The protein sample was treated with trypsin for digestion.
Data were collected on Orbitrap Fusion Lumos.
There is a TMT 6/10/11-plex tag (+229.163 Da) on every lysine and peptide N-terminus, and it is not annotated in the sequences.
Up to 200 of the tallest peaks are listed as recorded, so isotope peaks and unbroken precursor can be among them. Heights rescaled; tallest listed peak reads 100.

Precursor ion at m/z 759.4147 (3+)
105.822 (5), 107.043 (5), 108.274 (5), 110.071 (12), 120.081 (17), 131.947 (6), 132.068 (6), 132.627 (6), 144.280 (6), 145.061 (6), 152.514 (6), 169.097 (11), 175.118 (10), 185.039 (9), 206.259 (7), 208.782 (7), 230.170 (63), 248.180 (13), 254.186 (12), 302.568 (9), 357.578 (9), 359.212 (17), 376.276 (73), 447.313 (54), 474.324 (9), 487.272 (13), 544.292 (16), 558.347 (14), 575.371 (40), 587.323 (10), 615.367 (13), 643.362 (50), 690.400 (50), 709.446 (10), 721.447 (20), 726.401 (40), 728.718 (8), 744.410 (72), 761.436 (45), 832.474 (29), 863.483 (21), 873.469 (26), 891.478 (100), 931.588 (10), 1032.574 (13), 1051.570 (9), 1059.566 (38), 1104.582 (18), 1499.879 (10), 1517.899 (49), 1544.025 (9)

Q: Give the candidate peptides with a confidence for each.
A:
1. EQGVTFPAIGSQAADQAK (firm)

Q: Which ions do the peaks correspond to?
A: 120.081 = imm(F), 145.061 = internal GS, 169.097 = internal PA, 230.170 = intact tag, 359.212 = b1, 376.276 = y1, 447.313 = y2, 487.272 = b2, 544.292 = b3, 558.347 = y3-NH3, 575.371 = y3, 615.367 = a4, 643.362 = b4, 690.400 = y4, 726.401 = b5-H2O, 744.410 = b5, 761.436 = y5, 832.474 = y6, 863.483 = a6, 873.469 = b6-H2O, 891.478 = b6, 1059.566 = b8, 1104.582 = y9

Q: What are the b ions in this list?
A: b1, b2, b3, b4, b5, b6 and b8.

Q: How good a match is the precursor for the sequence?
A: Since the calculated m/z is 759.4144, the error works out to +0.4 ppm.

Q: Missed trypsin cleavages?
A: No site was missed.

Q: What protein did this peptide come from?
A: Signal transducing adaptor molecule (STAM, A0A8C0NBW7), residues 137 to 154.